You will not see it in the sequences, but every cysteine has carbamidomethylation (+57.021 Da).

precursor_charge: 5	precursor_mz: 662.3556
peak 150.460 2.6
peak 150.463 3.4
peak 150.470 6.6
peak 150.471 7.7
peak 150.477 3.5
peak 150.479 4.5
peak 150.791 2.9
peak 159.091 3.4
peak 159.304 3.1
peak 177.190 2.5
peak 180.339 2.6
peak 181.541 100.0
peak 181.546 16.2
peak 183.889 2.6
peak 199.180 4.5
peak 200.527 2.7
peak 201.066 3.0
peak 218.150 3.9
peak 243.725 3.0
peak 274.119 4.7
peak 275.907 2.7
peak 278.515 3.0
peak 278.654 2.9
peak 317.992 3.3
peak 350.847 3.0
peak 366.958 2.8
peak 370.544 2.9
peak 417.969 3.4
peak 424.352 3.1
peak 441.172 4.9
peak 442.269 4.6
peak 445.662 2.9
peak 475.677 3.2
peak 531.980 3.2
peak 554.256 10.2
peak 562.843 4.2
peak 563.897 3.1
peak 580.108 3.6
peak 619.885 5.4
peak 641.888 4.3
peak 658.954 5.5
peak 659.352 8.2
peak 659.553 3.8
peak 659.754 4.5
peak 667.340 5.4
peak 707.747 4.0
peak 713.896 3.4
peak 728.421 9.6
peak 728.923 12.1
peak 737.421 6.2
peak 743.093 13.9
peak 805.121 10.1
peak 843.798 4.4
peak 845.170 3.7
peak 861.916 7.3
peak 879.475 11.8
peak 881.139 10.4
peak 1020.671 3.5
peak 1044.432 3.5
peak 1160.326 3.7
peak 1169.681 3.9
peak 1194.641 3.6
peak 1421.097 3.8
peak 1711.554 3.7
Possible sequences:
1. DPNNLLNDWSQKLNSLMSLVNKTTHLIAK, probability 0.90
PTMs: none; Formula: C145H239N41O45S; Calculated monoisotopic mass: 3306.7394 Da; Mass error: +0.7 ppm; Matched intensity: 18%; Source protein: 26S proteasome non-ATPase regulatory subunit 12 (PSMD12, O00232); Protein positions: 420-448; Protein's organism: Homo sapiens; Precursor neutral mass: 3306.742 Da
Ion assignments: y2 (218.150) | y10(2+) (562.843) | y12(3+) (442.269) | y13(2+) (728.421) | y23(3+) (881.139) | b4 (441.172) | b5 (554.256) | b6 (667.340) | p-NH3(5+) (658.954) | imm. W (159.091) | y13(2+) 13C (728.923)

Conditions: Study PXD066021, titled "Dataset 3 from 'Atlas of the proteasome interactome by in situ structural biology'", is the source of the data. Organism: Homo sapiens. SDA in situ photo-crosslinking, streptavidin pulldown of RPN11-tagged proteasomes, TEV elution, digestion, peptide SEC then SCX fractionation, Orbitrap Eclipse with FAIMS and BoxCar acquisition. Sample details: strain: HCT116; material: cells; genotype: RPN11 biotin-TEV tagged knock-in; treatment: in situ SDA UV crosslinking. enzyme=trypsin. Mass spectrometer used: Orbitrap Eclipse.